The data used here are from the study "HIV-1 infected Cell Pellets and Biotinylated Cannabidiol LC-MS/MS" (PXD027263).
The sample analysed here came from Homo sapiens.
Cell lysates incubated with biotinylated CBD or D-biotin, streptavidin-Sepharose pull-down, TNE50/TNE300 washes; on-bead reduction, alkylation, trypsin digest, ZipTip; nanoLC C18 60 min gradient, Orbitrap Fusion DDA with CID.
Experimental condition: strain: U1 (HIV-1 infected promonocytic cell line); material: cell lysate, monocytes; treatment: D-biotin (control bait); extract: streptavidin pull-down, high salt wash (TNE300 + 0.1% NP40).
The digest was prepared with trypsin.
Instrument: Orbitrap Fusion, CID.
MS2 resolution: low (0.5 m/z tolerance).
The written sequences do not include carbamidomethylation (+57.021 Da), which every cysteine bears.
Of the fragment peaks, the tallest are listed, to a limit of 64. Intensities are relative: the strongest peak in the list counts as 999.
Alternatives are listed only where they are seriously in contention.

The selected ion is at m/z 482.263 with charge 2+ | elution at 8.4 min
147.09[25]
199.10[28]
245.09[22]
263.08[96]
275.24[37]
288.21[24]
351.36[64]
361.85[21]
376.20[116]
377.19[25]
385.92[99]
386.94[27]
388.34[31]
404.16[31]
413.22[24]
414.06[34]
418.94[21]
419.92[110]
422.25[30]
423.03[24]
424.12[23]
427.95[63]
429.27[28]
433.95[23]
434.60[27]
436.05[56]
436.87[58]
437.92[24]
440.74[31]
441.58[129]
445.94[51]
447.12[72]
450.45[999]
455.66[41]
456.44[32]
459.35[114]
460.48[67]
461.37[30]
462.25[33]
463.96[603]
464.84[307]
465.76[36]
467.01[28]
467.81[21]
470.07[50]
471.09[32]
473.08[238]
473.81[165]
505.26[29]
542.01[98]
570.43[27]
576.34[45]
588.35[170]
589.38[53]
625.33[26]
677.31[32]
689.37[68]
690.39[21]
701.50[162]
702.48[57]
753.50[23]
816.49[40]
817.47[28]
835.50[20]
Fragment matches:
| m/z | ion |
|---|---|
| 147.09 | y1 +K |
| 275.24 | y2 +K |
| 388.34 | y3 +L |
| 459.35 | y4 +A |
| 588.35 | y5 +E |
| 701.50 | y6 +I |
| 816.49 | y7 +D |
| 263.08 | b2 +M[Oxidation]D |
| 376.20 | b3 +I |
| 505.26 | b4 +E |
| 576.34 | b5 +A |
| 689.37 | b6 +L |
| 817.47 | b7 +K |
| 570.43 | y5-18 |
| 245.09 | b2-18 |
| 473.08 | precursor-18(2+) |
| 377.19 | b3 13C |
| 589.38 | y5 13C |
| 690.39 | b6 13C |
| 702.48 | y6 13C |
Ranked matches:
1) M[Oxidation]DIEALKK	99%
Modifications: oxidation on M1
Theoretical neutral mass: 962.5107 Da
Backbone bonds with an ion: 7 of 7
Protein: Large ribosomal subunit protein uL1 (RPL10A, P62906)
Observed mass: 962.511 Da
Specificity: one end was not made by the enzyme
Order not shown by the fragments: none